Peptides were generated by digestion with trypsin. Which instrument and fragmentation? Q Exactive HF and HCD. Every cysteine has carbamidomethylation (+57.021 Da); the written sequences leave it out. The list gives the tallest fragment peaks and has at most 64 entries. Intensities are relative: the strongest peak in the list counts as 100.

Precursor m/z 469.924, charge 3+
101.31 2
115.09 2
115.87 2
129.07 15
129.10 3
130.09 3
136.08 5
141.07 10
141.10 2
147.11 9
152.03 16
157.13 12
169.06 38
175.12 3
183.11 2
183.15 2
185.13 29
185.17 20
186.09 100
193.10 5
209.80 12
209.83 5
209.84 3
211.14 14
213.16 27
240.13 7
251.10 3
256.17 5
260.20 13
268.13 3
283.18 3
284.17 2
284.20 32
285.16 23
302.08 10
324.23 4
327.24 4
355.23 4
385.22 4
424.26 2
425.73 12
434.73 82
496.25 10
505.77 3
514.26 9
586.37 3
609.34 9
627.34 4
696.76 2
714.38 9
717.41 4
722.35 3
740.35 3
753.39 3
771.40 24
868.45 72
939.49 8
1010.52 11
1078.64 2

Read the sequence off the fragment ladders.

The precursor sits at m/z 469.924 with charge 3+, so the neutral mass is 1406.750 Da.

From the C-terminus, the y series, with water plus one proton (19.018) as its origin:
y1 147.11: +128.09 = K
y3 385.22: +238.11 = perhaps H + T (order unknown)
y4 514.26: +129.04 = E
y5 627.34: +113.08 = L/I
y6 714.38: +87.04 = S
y7 771.40: +57.02 = G
y8 868.45: +97.05 = P
y9 939.49: +71.04 = A
y10 1010.52: +71.03 = A
Between the last y ion and the whole peptide (MH+): 397.24 = an unassigned stretch

b fragments, read from the N-terminus, starting with one proton (1.007):
b2 186.09: +185.08 = perhaps A + N, or G + Q (order unknown)
b3 285.16: +99.07 = V

b 285.16 plus y 1010.52 differs from the neutral mass plus two protons by 113.08 = L/I

So far the sequence reads [gap 185.08]VLAAPGSLE[gap 238.11]K, with masses in place of the unread parts. Mass does not tell L from I, so L stands for either.

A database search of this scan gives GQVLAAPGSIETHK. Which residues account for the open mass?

185.08 Da is GQ, whose residues add up to 185.080.
238.11 Da is TH, whose residues add up to 238.107.
Its calculated mass is 1406.752 Da, and the precursor gives 1406.750.

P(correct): 99%
Ion assignments: 147.11 (y1), 385.22 (y3), 514.26 (y4), 627.34 (y5), 714.38 (y6), 771.40 (y7), 868.45 (y8), 434.73 (y8(2+)), 939.49 (y9), 1010.52 (y10), 505.77 (y10(2+)), 186.09 (b2), 285.16 (b3), 129.10 (y1-H2O), 130.09 (y1-NH3), 496.25 (y4-H2O), 609.34 (y5-H2O), 753.39 (y7-H2O), 425.73 (y8-H2O(2+)), 169.06 (b2-NH3), 268.13 (b3-NH3), 157.13 (int LA-CO), 185.13 (int LA), 185.17 (int VL-CO), 213.16 (int VL), 240.13 (int AAP), 256.17 (int LAA), 284.20 (int VLA), 355.23 (int VLAA)